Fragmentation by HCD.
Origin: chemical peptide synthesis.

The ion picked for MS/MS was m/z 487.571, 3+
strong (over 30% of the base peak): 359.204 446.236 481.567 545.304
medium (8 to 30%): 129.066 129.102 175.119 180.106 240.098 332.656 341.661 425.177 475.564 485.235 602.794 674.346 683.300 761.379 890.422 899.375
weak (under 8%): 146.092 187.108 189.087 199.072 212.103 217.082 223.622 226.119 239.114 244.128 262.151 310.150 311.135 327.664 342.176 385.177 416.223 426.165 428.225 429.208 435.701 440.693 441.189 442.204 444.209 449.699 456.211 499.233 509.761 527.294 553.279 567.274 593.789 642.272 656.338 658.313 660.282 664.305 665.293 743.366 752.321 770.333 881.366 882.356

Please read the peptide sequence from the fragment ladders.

The uncharged mass of the precursor at m/z 487.571 (3+) is 1459.691 Da.

y series | from C-terminus | start H2O + H+ (19.018):
y1 175.119: +156.101 = R
y2 262.151: +87.032 = S
y3 359.204: +97.053 = P
y4 446.236: +87.032 = S
y5 545.304: +99.068 = V
y6 674.346: +129.042 = E
y7 761.379: +87.033 = S
y8 890.422: +129.043 = E
The gap from the last y ion to the whole peptide (MH+) is 570.28, which corresponds to a gap that this step does not resolve

Sequence with mass gaps: [570.28 Da]ESEVSPSR.

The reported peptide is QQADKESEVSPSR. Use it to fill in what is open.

The gap of 570.28 is QQADK, calculated 570.276.
Whole peptide: calculated 1459.690 Da, measured 1459.691.

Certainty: 0.99
Peak labels: y1 at 175.119 | y2 at 262.151 | y3 at 359.204 | y3^2 at 180.106 | y4 at 446.236 | y4^2 at 223.622 | y5 at 545.304 | y6 at 674.346 | y7 at 761.379 | y8 at 890.422 | y9^2 at 509.761 | y10^2 at 567.274 | y11^2 at 602.794 | y3-NH3 at 342.176 | y4-H2O at 428.225 | y4-NH3 at 429.208 | y5-H2O at 527.294 | y6-H2O at 656.338 | y7-H2O at 743.366 | y11-H2O^2 at 593.789 | y12-NH3^2 at 658.313 | b2-H2O at 239.114 | b2-NH3 at 240.098 | b3-H2O at 310.150 | b3-NH3 at 311.135 | b4-H2O at 425.177 | b4-NH3 at 426.165 | b5-H2O at 553.279 | b6-NH3 at 683.300 | b6-H2O^2 at 341.661 | b7-NH3 at 770.333 | b7-H2O^2 at 385.177 | b8-NH3 at 899.375 | b8-H2O^2 at 449.699 | b9-H2O^2 at 499.233 | p-H2O^3 at 481.567 | int(VS) at 187.108 | int(ES-CO) at 189.087 | int(ES-H2O) at 199.072 | int(ES) at 217.082 | int(DK) at 244.128 | int(ADKE) at 444.209